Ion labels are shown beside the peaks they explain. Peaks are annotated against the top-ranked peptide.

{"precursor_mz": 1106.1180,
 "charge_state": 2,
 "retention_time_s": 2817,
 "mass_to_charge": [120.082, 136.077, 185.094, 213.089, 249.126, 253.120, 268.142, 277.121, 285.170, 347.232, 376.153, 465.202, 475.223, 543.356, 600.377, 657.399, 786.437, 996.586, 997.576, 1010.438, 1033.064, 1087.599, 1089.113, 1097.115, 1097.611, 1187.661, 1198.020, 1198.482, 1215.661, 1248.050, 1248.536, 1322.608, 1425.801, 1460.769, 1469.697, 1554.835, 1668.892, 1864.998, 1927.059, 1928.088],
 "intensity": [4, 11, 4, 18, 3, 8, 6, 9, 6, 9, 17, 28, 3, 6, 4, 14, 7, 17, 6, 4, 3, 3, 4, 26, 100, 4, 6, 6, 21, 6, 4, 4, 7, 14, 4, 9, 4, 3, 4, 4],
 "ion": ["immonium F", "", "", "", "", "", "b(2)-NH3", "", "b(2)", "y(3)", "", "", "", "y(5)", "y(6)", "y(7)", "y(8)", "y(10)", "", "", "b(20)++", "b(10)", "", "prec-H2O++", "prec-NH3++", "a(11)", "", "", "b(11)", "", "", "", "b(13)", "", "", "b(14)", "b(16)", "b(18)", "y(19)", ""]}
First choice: QRPVLTASSFQPIEGGPVSLK (good, 90%)
Modifications: none
Molecular formula: C99H163N27O30
Error: +7.0 ppm
Explained intensity: 61%
Bond coverage: 9 of 20
Source protein: Fc receptor-like protein 2 (FCRL2, Q96LA5)
Protein positions: 107-127
Neutral mass: 2210.221 Da
Residues the ladder does not order: Q1-R2, P3-F10, P12-I13, P17-V18, S19-L20

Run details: The sample was taken from Homo sapiens. For these spectra the fragmentation method was HCD.